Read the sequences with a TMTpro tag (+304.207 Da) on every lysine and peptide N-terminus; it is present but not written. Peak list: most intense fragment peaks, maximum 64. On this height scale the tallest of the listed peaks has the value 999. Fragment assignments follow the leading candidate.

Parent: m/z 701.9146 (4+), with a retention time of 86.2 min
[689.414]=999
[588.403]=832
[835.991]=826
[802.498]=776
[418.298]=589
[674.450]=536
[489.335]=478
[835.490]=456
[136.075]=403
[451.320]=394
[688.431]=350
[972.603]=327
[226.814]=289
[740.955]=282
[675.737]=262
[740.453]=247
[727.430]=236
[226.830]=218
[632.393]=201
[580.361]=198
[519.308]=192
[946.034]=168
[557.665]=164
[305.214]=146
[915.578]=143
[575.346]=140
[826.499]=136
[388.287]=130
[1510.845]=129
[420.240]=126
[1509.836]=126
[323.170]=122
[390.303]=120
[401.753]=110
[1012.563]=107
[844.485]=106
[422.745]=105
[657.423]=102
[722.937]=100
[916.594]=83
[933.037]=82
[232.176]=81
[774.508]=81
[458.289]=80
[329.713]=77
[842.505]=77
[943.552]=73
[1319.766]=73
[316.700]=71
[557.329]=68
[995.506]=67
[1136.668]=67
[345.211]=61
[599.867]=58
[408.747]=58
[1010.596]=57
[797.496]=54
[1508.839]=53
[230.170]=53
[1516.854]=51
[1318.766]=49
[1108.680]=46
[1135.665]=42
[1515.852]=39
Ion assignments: 451.32 y1 +K | 580.36 y2 +E | 727.43 y3 +F | 826.50 y4 +V | 1012.56 y6 +GE | 722.94 y7++ +K | 835.49 y9++ +PQ | 557.33 y9+++ | 420.24 b1 +D | 519.31 b2 +V | 632.39 b3 +L | 689.41 b4 +G | 802.50 b5 +L | 915.58 b6 +L | 972.60 b7 +G | 1135.67 b8 +Y | 774.51 a5 | 844.49 internal PQKGE | 943.55 internal PQKGEV | 136.08 imm Y | 305.21 whole tag | 835.99 y9++ 13C
Rank 1: DVLGLLGYPQKGEVFEK [0.99]
Calculated mass: 2803.6306 Da; Mass error: -0.4 ppm; Cleavages seen: 14 of 16; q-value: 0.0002; From protein: Lipoprotein (Bd1804, Q6MM41); Residues: 115-131; Protein's organism: Bdellovibrio bacteriovorus; Neutral mass: 2803.629 Da

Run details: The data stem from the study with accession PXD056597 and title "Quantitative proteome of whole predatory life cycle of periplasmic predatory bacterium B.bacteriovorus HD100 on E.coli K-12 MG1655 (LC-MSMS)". The sample was sourced from Bdellovibrio bacteriovorus HD100. Recorded for this sample: strain: HD100 and K-12 MG1655; material: cell pellet; genotype: wild type; medium: Ca/HEPES buffer. Enzyme used for proteolysis: trypsin. Note that the instrument was Orbitrap Fusion Lumos.